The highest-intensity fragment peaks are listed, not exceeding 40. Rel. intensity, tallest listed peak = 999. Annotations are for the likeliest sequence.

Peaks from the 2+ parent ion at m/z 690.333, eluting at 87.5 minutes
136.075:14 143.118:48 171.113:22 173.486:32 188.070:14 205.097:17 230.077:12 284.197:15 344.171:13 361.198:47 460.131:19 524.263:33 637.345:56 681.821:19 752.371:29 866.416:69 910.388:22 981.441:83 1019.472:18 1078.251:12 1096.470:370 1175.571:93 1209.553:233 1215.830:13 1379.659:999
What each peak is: 205.097 (y1) | 361.198 (y2) | 524.263 (y3) | 637.345 (y4) | 752.371 (y5) | 866.416 (y6) | 981.441 (y7) | 1096.470 (y8) | 1209.553 (y9) | 171.113 (b2) | 284.197 (b3) | 1019.472 (b9) | 1175.571 (b10) | 344.171 (y2-NH3) | 143.118 (a2) | 681.821 (prec-NH3 2+) | 1379.659 (prec) | 230.077 (DN internal) | 460.131 (DDND internal) | 136.075 (imm(Y))
Call: GLIDDNDLYRW (confidence 0.99)
Mods: none | Elemental formula: C62H90N16O20 | Monoisotopic mass: 1378.6517 Da | Matched intensity: 96% | Backbone bonds with an ion: 9 of 10 | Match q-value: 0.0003 | Protein match: Ubiquitin-conjugating enzyme E2 G1 (UBE2G1, P62253) | Residues: 28-38 | Protein's organism: Homo sapiens | Neutral mass: 1378.651 Da | Residues the ladder does not order: G1-L2

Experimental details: The sample was taken from Homo sapiens. Sample conditions: run type: fraction series; strain: SK-N-MC expressing HLA-A*02:01; material: cells; health: Ewing sarcoma; treatment: untreated; extract: HLA class I peptides (bb7.2 immunoprecipitation); fraction: 1. The peptides were not produced by a protease digestion step. MS used: Orbitrap Fusion.